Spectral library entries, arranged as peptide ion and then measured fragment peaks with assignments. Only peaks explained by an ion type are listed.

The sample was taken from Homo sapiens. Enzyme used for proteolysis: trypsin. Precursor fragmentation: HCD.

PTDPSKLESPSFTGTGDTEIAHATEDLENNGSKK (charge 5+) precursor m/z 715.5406
120.081	55	Imm-F
129.102	24	y1-H2O
159.076	20	internal TG
171.112	45	a2
185.091	19	internal PS
199.108	46	b2
296.124	33	b3-H2O
313.185	19	internal PSK
314.133	94	b3
445.239	28	y8^2
478.241	22	b9^2
561.271	25	b11-H2O^2
570.282	33	b11^2
619.635	20	y17^3
630.322	29	y6-NH3
635.309	19	b12-NH3^2
642.342	26	internal PSKLES
643.815	28	b12^2
647.346	64	y6
694.339	24	b13^2
710.672	31	y20^3
711.940	36	parent-H2O^5
712.139	56	parent-NH3^5
712.339	72	parent-NH3^5 M+1
712.538	28	parent-NH3^5 M+2
721.843	51	y13^2
729.677	41	y21^3
757.358	100	y14^2
758.372	42	y7-H2O
763.360	33	y22^3
776.387	40	y7
813.902	49	y15^2
868.428	38	b8
873.739	46	y25^3
878.431	36	y16^2
878.926	46	y16^2 M+1
928.958	37	y17^2
955.471	66	b9
986.462	41	y18^2
1006.469	25	y19-NH3^2
1014.980	92	y19^2
1065.493	36	y20^2
1085.008	25	y21-H2O^2
1094.009	87	y21^2
1135.530	19	y22-H2O^2
1144.541	42	y22^2
1234.583	24	y11
1305.614	23	y12
Estimated confidence: very high